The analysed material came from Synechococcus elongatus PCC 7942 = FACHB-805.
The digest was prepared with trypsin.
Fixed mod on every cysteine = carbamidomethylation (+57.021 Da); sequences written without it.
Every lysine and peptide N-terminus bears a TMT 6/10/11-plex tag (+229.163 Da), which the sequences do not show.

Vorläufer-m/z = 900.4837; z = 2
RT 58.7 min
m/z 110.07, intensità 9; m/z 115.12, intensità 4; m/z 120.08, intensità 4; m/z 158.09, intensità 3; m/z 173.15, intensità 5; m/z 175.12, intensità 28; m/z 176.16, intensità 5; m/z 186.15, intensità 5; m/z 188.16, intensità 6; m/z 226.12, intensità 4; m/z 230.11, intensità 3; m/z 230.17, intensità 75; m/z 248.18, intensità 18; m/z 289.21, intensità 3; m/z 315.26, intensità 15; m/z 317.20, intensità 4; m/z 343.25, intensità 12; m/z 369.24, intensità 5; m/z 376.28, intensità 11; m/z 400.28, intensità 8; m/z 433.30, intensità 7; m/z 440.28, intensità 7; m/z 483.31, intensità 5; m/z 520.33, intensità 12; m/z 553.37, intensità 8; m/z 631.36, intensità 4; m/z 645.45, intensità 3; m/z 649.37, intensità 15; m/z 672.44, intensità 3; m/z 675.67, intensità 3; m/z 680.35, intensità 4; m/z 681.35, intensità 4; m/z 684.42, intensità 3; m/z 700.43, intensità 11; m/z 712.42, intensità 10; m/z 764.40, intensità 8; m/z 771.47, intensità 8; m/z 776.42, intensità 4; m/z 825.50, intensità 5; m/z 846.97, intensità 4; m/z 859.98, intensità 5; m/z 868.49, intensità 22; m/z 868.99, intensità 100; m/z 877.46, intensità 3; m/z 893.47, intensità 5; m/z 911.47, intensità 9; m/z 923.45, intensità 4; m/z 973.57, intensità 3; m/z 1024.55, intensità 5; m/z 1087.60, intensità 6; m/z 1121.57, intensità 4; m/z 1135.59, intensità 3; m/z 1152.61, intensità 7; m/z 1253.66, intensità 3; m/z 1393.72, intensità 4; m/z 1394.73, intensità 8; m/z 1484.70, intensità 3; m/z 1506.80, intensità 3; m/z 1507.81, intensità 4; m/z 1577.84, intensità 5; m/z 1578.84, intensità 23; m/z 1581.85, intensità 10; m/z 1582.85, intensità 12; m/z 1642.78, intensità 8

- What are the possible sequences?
  LGM(ox)TQIFDESGK
Confidence in the match: 99%

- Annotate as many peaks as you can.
  376.28 → y1
433.30 → y2
520.33 → y3
649.37 → y4
764.40 → y5
911.47 → y6
1024.55 → y7
1152.61 → y8
1253.66 → y9
343.25 → b1
400.28 → b2
776.42 → b5
631.36 → y4-18
1135.59 → y8-17
1393.72 → y11-64
483.31 → b3-64
712.42 → b5-64
825.50 → b6-64
1087.60 → b8-64
315.26 → a1
868.49 → parent-64^2
120.08 → imm(F)
230.17 → whole tag

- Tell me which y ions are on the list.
  y1, y2, y3, y4, y5, y6, y7, y8 and y9.

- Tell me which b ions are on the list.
  b1, b2 and b5.

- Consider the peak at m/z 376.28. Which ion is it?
  m/z 376.28 corresponds to y1, i.e. the last residue (K), charge 1+.

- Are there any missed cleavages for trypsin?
  None present.